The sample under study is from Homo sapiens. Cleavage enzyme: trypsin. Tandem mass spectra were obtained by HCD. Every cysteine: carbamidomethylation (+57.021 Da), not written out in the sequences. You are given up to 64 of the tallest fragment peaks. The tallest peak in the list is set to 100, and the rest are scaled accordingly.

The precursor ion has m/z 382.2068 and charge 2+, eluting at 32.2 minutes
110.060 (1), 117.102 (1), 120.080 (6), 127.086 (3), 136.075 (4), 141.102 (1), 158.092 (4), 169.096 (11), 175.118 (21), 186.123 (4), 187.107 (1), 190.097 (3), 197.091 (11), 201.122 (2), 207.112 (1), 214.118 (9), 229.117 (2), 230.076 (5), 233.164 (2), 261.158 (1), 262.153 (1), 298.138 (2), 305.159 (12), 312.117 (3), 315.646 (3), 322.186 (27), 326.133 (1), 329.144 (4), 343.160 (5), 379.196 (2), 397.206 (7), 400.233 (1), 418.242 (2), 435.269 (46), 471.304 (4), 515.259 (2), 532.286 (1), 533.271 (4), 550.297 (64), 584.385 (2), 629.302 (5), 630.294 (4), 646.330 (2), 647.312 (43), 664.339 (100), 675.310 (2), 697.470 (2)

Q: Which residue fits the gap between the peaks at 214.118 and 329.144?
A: With a residue mass of 115.027, aspartate (D) matches the gap of 115.026.

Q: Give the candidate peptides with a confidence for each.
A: VNDLFR (confidence 0.99)

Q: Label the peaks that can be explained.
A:
ion	m/z
y1	175.12
y2	322.19
y3	435.27
y4	550.30
y5	664.34
b2	214.12
b3	329.14
y1-NH3	158.09
y2-NH3	305.16
y3-NH3	418.24
y4-H2O	532.29
y4-NH3	533.27
y5-H2O	646.33
y5-NH3	647.31
b2-NH3	197.09
b3-NH3	312.12
a2	186.12
DL-CO internal	201.12
DL internal	229.12
ND internal	230.08
LF-CO internal	233.16
LF internal	261.16
NDL internal	343.16
immonium F	120.08

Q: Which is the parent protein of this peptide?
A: Uridine-cytidine kinase-like 1 (UCKL1, Q9NWZ5), residues 512 to 517.

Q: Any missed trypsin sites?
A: No, none.

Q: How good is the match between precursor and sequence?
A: Theoretical m/z = 382.2085, thus error = -4.4 ppm.